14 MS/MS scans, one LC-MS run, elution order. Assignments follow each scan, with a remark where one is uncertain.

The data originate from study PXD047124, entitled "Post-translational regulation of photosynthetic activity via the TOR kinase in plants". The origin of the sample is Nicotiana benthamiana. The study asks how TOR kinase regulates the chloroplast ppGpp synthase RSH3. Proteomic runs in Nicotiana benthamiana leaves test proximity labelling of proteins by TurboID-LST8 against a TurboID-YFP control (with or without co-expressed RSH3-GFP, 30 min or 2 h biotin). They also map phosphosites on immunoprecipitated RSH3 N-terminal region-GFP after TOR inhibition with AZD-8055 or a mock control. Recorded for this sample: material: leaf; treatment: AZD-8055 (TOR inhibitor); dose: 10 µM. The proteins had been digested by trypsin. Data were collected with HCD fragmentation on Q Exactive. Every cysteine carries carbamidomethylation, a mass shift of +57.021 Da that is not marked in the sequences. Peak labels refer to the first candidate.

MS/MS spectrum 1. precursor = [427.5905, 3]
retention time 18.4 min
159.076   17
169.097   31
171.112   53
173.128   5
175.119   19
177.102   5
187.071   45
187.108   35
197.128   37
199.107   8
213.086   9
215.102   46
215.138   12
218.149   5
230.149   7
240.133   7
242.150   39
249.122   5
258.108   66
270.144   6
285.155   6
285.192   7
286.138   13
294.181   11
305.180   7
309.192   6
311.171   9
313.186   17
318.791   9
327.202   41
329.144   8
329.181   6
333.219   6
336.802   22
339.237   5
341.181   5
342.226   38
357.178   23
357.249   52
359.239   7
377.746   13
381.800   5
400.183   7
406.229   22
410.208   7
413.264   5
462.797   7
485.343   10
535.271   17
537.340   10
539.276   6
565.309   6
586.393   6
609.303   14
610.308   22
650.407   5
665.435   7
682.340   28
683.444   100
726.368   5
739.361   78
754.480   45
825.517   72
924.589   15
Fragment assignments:
y3 +PLK 357.249
y4 +K 485.343
y5 +T 586.393
y6 +P 683.444
y6++ 342.226
y7 +A 754.480
y7++ 377.746
y8 +A 825.517
y8++ 413.264
y9 +V 924.589
y9++ 462.797
b2 +VD 215.102
b3 +A 286.138
b4 +A 357.178
y3-H2O 339.237
y6-H2O 665.435
y6-H2O++ 333.219
a2 187.108
a4 329.181
AAP internal 240.133
AAV internal 242.150
DAA internal 258.108
APT internal 270.144
PTK-H2O internal 309.192
AAVA internal 313.186
PTK internal 327.202
AAPT internal 341.181
PTKPL internal 537.340
Sequence: VDAAVAAPTKPLK [likely]

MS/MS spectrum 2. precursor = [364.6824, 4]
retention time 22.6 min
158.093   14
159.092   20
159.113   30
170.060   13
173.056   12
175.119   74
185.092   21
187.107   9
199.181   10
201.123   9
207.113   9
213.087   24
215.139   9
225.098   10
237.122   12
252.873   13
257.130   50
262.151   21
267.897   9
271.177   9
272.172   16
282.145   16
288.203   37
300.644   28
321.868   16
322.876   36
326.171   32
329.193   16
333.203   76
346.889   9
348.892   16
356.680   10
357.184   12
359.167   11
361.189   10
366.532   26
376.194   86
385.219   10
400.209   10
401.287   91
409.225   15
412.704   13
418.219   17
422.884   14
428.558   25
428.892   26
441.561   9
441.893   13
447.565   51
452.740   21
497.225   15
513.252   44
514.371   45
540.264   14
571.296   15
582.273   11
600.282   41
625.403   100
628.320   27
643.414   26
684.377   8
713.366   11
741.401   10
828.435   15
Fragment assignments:
y1 +R 175.119
y2 +S 262.151
y3 +N 376.194
y4 +H 513.252
y4++ 257.130
y5 +S 600.282
y5++ 300.644
y6 +L 713.366
y6++ 357.184
y9+++ +RVE 366.532
y10+++ +W 428.558
y11+++ +G 447.565
b2 +N[Deamidated]G 173.056
y1-NH3 158.093
y3-NH3 359.167
y5-H2O 582.273
y7-H2O++ 412.704
b4-H2O 497.225
RVE internal 385.219
GWR internal 400.209
WRVE internal 571.296
imm(W) 159.092
y10+++ iso1 428.892
Sequence: N[Deamidated]GWRVELSHNSR [probable]
Mods: deamidation on N1; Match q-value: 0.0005

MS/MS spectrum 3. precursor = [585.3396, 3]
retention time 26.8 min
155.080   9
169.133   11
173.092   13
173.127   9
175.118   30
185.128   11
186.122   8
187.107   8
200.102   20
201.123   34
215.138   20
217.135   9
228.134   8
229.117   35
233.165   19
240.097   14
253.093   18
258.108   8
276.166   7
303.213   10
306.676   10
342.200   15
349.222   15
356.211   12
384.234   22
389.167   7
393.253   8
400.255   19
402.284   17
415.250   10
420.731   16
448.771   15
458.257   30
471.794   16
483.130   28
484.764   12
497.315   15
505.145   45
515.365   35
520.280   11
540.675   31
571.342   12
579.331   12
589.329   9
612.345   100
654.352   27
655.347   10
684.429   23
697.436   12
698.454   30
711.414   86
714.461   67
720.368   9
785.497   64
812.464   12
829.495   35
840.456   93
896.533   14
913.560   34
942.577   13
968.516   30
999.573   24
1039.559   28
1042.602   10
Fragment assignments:
y2 +RK 303.213
y3 +V 402.284
y4 +L 515.365
y6 +QA 714.461
y7 +A 785.497
y7++ 393.253
y8 +Q 913.560
y9 +E 1042.602
y10++ +V 571.342
b3 +RVQ 384.234
b4 +I 497.315
b5 +D 612.345
b5++ 306.676
b6 +V 711.414
b6++ 356.211
b7 +E 840.456
b7++ 420.731
b8 +Q 968.516
b8++ 484.764
b9 +A 1039.559
b9++ 520.280
y6-NH3 697.436
y6-NH3++ 349.222
y8-NH3 896.533
y8-NH3++ 448.771
a7 812.464
parent-NH3+++ 579.331
AL internal 185.128
QA internal 200.102
ID-CO internal 201.123
VQ internal 228.134
ID internal 229.117
EQ-H2O internal 240.097
EQ internal 258.108
Sequence: RVQIDVEQAQALVRK as its M+1 isotope [confident]
Mods: none; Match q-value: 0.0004

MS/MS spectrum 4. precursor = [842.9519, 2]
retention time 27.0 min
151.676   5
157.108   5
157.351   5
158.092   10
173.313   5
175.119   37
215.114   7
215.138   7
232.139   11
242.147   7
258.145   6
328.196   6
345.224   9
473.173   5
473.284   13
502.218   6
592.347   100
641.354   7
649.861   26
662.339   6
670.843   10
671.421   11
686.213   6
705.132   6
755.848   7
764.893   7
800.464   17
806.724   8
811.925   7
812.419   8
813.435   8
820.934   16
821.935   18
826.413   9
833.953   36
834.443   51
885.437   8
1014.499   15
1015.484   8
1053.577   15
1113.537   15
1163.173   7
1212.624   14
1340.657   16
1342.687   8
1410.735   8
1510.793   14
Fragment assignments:
y1 +R 175.119
y2 +G 232.139
y3 +I 345.224
y4 +Q 473.284
y6 +VV 671.421
y7 +E 800.464
y10++ +VNR[Methyl] 592.347
y11++ +D 649.861
y13++ +TE 764.893
b3 +VGT 258.145
b5 +ED 502.218
b8 +VNR[Methyl] 885.437
b9 +E 1014.499
b10 +V 1113.537
b11 +V 1212.624
b12 +Q 1340.657
b12++ 670.843
b14 +IG 1510.793
y1-H2O 157.108
y1-NH3 158.092
y2-NH3 215.114
y3-NH3 328.196
y11-NH3++ 641.354
y12-NH3 1410.735
b12-NH3++ 662.339
parent-H2O++ 833.953
parent-NH3++ 834.443
QI internal 242.147
Sequence: VGTEDVNR[Methyl]EVVQIGR [likely]

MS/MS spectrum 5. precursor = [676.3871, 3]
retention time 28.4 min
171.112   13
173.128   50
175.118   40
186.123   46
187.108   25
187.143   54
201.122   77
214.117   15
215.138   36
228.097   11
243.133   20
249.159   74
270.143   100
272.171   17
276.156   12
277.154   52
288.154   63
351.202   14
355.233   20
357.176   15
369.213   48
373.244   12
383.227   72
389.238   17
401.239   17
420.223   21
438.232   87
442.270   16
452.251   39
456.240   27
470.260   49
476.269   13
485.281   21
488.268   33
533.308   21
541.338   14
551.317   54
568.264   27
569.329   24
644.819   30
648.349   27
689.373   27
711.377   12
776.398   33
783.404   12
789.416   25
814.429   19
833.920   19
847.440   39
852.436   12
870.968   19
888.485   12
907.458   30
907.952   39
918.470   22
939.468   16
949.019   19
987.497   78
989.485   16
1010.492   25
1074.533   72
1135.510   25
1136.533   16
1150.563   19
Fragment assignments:
y1 +R 175.118
y4 +PGL 442.270
y14++ 814.429
y15++ +I 870.968
y17++ +GV 949.019
b2 +KG 186.123
y5-H2O++ 277.154
Sequence: KGVIVQQRPGYLDEPGLR as its M+2 isotope [possible]

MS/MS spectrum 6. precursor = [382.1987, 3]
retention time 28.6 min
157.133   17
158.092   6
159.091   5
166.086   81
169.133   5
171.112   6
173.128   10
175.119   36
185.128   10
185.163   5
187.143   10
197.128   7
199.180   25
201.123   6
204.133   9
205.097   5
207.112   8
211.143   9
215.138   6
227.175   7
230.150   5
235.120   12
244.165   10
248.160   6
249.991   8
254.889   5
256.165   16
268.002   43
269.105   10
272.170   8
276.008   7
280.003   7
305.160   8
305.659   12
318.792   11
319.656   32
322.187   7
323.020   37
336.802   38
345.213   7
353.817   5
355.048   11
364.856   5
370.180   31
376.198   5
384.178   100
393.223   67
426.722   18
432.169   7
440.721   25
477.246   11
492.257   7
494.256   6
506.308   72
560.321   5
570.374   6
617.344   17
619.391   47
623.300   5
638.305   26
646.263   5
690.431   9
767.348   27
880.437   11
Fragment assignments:
y1 +F 166.086
b6 638.305
b6++ 319.656
b7 +E 767.348
b7++ 384.178
b8 +L 880.437
b8++ 440.721
y8-NH3++ 492.257
parent-H2O+++ 376.198
PHEL internal 477.246
MKPH internal 494.256
Sequence: SGMKPHELVF [unlikely] or AGM[Oxidation]KPHELVF [unlikely]

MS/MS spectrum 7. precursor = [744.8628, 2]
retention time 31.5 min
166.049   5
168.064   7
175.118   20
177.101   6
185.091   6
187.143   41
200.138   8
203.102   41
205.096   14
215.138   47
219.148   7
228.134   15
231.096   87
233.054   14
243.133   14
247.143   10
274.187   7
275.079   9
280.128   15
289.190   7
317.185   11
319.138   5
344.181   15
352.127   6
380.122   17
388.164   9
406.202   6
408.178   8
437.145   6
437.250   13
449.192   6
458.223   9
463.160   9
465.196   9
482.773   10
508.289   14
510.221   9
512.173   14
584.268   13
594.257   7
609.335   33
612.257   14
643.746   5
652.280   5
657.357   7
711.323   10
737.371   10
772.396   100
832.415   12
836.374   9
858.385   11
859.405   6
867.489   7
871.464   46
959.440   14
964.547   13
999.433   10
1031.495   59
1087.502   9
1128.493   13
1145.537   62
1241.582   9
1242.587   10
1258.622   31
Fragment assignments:
y1 +R 175.118
y2 +V 274.187
y3 +Y 437.250
y4 +A 508.289
y5 +T 609.335
y6 +Y 772.396
y7 +V 871.464
y8 +C 1031.495
y9 +N 1145.537
y10 +L 1258.622
b2 +TE 231.096
b3 +L 344.181
b4 +N 458.223
a2 203.102
LN-CO internal 200.138
EL-CO internal 215.138
LN internal 228.134
EL internal 243.133
NC internal 275.079
LNC internal 388.164
Sequence: TELNCVYTAYVR [confident]
Mods: only the fixed ones; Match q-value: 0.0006

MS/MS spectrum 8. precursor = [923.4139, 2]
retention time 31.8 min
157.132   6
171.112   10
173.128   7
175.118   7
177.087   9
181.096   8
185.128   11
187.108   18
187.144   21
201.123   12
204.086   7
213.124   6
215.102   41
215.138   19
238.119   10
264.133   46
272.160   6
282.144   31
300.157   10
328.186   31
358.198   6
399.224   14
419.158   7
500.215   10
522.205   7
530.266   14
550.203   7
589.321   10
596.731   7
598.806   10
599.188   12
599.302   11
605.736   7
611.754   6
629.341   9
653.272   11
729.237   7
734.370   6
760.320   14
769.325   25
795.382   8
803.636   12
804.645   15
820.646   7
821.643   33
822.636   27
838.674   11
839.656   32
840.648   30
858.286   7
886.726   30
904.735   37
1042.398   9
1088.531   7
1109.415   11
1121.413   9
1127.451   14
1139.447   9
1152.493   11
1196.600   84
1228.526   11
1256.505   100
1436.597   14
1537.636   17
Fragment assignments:
y2 +AS 177.087
y6 589.321
b2 +DV 215.102
b3 +L 328.186
b4 +A 399.224
b7 +CVH 795.382
b10 +DGC 1127.451
b11 +E 1256.505
y3-H2O 272.160
b13-H2O 1436.597
b14-H2O 1537.636
b14-H2O++ 769.325
a2 187.108
PTT-H2O internal 282.144
PTT internal 300.157
Sequence: DVLACVHDGCEPTTLAS as its M+1 isotope [probable]
Mods: only the fixed ones; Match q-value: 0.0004

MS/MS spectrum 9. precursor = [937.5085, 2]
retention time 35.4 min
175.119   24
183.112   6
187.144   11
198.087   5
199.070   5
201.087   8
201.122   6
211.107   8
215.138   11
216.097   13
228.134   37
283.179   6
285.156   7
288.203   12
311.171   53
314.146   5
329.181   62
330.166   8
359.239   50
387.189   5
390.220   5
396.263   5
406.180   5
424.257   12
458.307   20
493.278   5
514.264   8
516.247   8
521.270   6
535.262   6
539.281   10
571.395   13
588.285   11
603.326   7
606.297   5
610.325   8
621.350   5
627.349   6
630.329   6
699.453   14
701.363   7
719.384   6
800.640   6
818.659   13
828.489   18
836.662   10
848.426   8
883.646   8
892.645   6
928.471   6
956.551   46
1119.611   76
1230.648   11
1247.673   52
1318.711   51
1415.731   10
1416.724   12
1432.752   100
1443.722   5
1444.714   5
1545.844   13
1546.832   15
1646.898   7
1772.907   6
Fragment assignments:
y1 +R 175.119
y2 +L 288.203
y3 +A 359.239
y4 +V 458.307
y5 +L 571.395
y6 +Q 699.453
y7 +E 828.489
y8 +Q 956.551
y9 +Y 1119.611
y10 +Q 1247.673
y11 +A 1318.711
y12 +N 1432.752
y13 +I 1545.844
y14 +T 1646.898
b2 +IN 228.134
b3 +T 329.181
b6 +INA 627.349
b12 1416.724
y10-NH3 1230.648
y12-NH3 1415.731
b2-NH3 211.107
b3-H2O 311.171
b4-H2O 424.257
b5-NH3 539.281
b6-NH3 610.325
TI-CO internal 187.144
NT-H2O internal 198.087
TI internal 215.138
NT internal 216.097
NAQ internal 314.146
Sequence: INTINAQYQEQLVALR [likely]

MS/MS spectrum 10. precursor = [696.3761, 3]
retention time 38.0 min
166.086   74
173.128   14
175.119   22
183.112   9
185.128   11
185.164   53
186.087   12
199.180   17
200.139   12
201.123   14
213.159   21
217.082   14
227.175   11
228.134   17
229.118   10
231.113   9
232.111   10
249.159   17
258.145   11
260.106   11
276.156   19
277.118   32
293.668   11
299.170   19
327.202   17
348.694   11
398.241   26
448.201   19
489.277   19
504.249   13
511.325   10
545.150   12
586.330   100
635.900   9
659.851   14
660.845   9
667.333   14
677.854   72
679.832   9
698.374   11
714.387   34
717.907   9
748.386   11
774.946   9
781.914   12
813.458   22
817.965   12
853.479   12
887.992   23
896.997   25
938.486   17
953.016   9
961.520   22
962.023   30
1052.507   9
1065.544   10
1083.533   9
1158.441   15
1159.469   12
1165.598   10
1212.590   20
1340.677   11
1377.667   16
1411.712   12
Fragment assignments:
y1 +F 166.086
y10 1052.507
y13 +PID 1377.667
b2 +VI 213.159
b3 +N 327.202
b4 +A 398.241
b5 +L 511.325
b14++ 717.907
b16++ +IS 817.965
b17++ +A 853.479
b18++ +S 896.997
b19++ +E 961.520
y2-H2O 277.118
b18-H2O++ 887.992
b19-NH3++ 953.016
a2 185.164
INA internal 299.170
b19++ iso1 962.023
Sequence: VINALAKPIDGRGEISASEF [confident]
Mods: none; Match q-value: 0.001

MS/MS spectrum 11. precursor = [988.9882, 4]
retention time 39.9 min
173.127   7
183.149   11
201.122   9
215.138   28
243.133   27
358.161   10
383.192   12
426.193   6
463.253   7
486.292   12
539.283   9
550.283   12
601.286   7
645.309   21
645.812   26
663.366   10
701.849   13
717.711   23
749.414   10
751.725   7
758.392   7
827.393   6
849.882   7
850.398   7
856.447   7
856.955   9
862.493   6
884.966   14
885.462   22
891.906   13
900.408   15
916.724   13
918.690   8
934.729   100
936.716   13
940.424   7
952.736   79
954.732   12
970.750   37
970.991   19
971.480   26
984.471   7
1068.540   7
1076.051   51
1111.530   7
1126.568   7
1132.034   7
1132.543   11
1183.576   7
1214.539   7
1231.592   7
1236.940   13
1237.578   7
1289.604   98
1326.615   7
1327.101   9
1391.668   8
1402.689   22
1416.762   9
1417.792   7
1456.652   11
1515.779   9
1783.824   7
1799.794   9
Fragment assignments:
y11 1289.604
y11++ 645.309
y12 +L 1402.689
y12++ 701.849
y13 +L 1515.779
y13++ 758.392
parent-H2O++++ 984.471
y11++ iso1 645.812
Sequence: DGNFDDATFNRPQGLAYNAKKNLLYVADTEN[Deamidated]HALR [possible]

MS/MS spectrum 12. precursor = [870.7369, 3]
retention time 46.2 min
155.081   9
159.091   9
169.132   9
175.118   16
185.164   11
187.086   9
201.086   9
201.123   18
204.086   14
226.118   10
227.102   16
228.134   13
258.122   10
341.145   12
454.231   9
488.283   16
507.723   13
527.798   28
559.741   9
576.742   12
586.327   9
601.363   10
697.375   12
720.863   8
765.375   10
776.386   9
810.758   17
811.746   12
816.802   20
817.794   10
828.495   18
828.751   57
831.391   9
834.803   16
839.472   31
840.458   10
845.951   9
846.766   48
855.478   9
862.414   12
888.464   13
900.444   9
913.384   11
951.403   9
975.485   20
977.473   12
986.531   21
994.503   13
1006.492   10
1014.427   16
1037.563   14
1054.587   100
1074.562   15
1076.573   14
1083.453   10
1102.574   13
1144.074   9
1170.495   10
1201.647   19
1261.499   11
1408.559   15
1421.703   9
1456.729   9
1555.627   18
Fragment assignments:
y4 488.283
y5 +I 601.363
y7 +NL 828.495
y9 +PE 1054.587
y9++ 527.798
y10 +F 1201.647
b8 913.384
b9 +T 1014.427
b9++ 507.723
b11 +SC 1261.499
b12 +F 1408.559
b13 +F 1555.627
y9-NH3 1037.563
b10-H2O 1083.453
PEN internal 341.145
PENL internal 454.231
Sequence: TCTNHLDATSCFFPENLINNIK as its M+1 isotope [probable]
Mods: only the fixed ones; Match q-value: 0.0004

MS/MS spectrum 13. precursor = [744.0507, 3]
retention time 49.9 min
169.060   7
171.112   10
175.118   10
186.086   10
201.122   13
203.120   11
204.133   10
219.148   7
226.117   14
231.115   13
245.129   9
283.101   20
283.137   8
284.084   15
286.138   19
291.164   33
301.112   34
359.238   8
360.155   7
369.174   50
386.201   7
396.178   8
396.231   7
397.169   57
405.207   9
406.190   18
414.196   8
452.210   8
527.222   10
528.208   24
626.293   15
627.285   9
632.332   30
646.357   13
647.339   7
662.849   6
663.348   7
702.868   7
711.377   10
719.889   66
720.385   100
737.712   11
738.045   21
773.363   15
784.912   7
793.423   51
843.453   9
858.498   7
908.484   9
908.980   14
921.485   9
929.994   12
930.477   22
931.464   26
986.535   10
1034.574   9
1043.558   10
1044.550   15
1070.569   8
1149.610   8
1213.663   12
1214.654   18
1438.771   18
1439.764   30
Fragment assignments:
y2 +GK 204.133
y3 +S 291.164
y4 +N 405.207
y6 +QI 646.357
y7 +F 793.423
y8 +H 930.477
y9 +L 1043.558
y11 +GL 1213.663
y13 +PQ[Deamidated] 1439.764
y13++ 720.385
y15++ +VF 843.453
y16++ +M 908.980
b2 +QG 186.086
b3 +D 301.112
b4 +I 414.196
y12-H2O++ 662.849
y12-NH3++ 663.348
y13-H2O++ 711.377
y14-H2O++ 784.912
b2-NH3 169.060
b3-H2O 283.101
b3-NH3 284.084
b4-NH3 397.169
b5-H2O 527.222
b5-NH3 528.208
b6-H2O 626.293
b6-NH3 627.285
b7-H2O 773.363
a4 386.201
parent-H2O+++ 738.045
GL internal 171.112
MV-CO internal 203.120
MV internal 231.115
IM internal 245.129
GDI internal 286.138
DIM internal 360.155
Sequence: QGDIMVFPQ[Deamidated]GLLHFQINSGK [likely] or QGDIMVFPQGLLHFQINSGK as its M+1 isotope [unlikely]
Either deamidation, or the instrument picked a heavier isotope.

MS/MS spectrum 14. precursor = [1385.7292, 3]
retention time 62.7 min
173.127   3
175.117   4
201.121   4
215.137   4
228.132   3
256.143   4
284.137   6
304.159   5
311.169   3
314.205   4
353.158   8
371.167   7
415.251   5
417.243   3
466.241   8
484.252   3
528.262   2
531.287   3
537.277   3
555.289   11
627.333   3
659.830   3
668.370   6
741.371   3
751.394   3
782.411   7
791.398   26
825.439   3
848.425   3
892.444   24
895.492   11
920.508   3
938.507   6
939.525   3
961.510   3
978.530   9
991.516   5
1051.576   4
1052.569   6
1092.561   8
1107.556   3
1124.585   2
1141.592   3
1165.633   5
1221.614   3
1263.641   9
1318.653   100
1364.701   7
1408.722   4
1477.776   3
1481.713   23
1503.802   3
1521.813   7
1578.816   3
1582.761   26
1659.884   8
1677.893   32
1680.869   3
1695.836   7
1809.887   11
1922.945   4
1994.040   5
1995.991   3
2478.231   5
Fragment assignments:
y1 +R 175.117
y2 +E 304.159
y3 +I 417.243
y4 +N 531.287
y6 +PY 791.398
y7 +T 892.444
y8 +V 991.516
y9 +T 1092.561
y10 +E 1221.614
y11 +P 1318.653
y11++ 659.830
y12 +Y 1481.713
y12++ 741.371
y13 +T 1582.761
y14 +L 1695.836
y14++ 848.425
y15 +N 1809.887
y16 +L 1922.945
b2 +TV 201.121
b3 +I 314.205
b4 +T 415.251
b6 +PD 627.333
b8 +PT 825.439
b9 +I 938.507
b11 +NI 1165.633
b13 +DQ 1408.722
b14 +L 1521.813
b15 +G 1578.816
b16 +V 1677.893
y24-H2O++ 1364.701
b9-H2O 920.508
b12-NH3 1263.641
b14-H2O 1503.802
b16-H2O 1659.884
a2 173.127
IT internal 215.137
IN internal 228.132
PW-CO internal 256.143
PW internal 284.137
PWS-H2O internal 353.158
PWS internal 371.167
PWSI internal 484.252
PETVT internal 528.262
PWSIA internal 555.289
PWSIAL internal 668.370
Sequence: TVITPDPTINIDQLGVPWSIALNLTYPETVTPYNIER as its M+1 isotope [confident]
Mods: none; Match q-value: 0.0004